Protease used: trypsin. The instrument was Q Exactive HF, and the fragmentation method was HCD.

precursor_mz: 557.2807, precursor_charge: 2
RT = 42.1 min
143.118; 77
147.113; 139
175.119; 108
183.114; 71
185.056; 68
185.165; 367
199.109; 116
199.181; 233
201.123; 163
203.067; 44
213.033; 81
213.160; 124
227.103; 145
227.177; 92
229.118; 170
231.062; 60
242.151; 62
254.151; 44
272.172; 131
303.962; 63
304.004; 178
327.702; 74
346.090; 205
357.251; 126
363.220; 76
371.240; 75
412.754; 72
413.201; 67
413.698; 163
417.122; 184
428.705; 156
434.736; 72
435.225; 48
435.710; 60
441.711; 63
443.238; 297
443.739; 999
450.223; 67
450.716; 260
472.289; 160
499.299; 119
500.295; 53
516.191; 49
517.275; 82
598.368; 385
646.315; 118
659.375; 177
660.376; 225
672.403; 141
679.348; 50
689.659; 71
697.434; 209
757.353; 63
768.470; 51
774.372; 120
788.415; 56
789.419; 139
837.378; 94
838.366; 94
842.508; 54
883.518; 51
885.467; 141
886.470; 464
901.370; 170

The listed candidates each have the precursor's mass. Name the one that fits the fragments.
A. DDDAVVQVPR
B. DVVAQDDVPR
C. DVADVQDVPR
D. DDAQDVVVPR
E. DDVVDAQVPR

A, which is DDDAVVQVPR.

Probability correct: 0.99
Fragment matches: y1 at 175.119, a2 at 203.067, b2 at 231.062, y2 at 272.172, b3 at 346.090, y3 at 371.240, b4 at 417.122, y4 at 499.299, b5 at 516.191, y5 at 598.368, y6 at 697.434, y7 at 768.470